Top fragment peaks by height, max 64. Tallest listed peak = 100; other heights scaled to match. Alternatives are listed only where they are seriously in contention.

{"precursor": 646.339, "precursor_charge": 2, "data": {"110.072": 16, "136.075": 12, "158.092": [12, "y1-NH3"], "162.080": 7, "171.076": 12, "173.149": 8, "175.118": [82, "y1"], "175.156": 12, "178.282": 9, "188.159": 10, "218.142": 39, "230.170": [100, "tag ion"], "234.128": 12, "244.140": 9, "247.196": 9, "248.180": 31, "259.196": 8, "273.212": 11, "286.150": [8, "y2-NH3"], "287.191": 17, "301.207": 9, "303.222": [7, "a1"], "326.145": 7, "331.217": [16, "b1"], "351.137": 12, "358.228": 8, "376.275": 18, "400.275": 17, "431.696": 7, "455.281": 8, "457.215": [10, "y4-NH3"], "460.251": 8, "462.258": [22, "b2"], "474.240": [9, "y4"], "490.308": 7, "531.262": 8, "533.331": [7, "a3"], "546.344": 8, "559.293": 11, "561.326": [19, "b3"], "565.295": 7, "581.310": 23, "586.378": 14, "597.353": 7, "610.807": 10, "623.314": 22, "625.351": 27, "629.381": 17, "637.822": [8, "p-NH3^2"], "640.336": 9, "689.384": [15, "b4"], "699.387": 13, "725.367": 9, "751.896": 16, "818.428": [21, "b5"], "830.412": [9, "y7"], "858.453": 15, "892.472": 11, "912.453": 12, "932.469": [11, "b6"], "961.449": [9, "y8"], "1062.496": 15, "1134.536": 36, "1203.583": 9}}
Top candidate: (tmt)-TMVQENGQR
Chance of being right: 0.90
Modified residues: a TMT 6/10/11-plex tag on the N-terminus; Chemical formula: C49[13C]4H91N16[15N]O18S; Explained intensity: 37%; Taxon: Mus musculus; Neutral mass: 1290.663 Da; Peptide ends: one end was not made by the enzyme; Order not shown by the fragments: G7-Q8

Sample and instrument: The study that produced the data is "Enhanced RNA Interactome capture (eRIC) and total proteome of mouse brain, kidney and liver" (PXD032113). Source organism: Mus musculus. Experimental condition: strain: C57BL/6J; genotype: wild type. The peptides result from digestion with trypsin. For these measurements the instrument was Orbitrap Fusion Lumos.